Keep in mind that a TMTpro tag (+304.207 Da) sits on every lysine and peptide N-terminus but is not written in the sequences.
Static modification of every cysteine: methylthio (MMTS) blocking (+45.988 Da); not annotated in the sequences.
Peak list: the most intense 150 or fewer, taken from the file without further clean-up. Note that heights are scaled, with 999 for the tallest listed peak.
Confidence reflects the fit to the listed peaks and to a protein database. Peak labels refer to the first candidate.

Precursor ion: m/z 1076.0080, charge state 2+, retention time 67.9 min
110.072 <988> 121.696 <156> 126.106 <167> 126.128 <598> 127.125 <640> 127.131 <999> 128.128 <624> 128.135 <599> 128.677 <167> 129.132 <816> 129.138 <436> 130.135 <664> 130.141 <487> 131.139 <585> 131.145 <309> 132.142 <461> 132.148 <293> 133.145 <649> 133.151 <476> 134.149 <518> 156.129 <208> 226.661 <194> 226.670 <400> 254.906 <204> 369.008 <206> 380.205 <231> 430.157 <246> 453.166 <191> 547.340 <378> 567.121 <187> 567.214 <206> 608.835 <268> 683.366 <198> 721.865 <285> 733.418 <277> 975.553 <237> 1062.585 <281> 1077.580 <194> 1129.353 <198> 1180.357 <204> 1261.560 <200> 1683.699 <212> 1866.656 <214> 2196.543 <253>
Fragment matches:
110.072 imm. H
126.128 reporter ion
127.125 reporter ion
127.131 reporter ion
128.128 reporter ion
128.135 reporter ion
129.132 reporter ion
129.138 reporter ion
130.135 reporter ion
130.141 reporter ion
131.139 reporter ion
131.145 reporter ion
132.142 reporter ion
132.148 reporter ion
133.145 reporter ion
133.151 reporter ion
134.149 reporter ion
430.157 internal QDAD
547.340 b2
721.865 b9++
733.418 b3
975.553 b5
1062.585 b6
Candidates, best first:
#1 IEWLESHQDADIEDF - strong, 85%
#2 other - very weak, 15%
Mods: only the fixed ones
Elemental formula: C90[13C]7H140N20[15N]2O33
Calculated mass: 2150.0129 Da
Share of listed intensity explained: 73%
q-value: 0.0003
Protein match: Endoplasmic reticulum chaperone BiP (HSPA5, P11021)
Species: Homo sapiens
Neutral mass: 2150.001 Da
Termini: one end was not made by the enzyme
Order not fixed by the main ion series: I1-E2, L4-E5, H7-D9, A10-F15

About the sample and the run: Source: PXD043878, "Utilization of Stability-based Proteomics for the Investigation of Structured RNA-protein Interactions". Organism of origin: Homo sapiens. The sample: strain: LNCaP; material: nuclear lysate. The protein sample was treated with trypsin for digestion. Instrument: Orbitrap Exploris 480; fragmentation: HCD.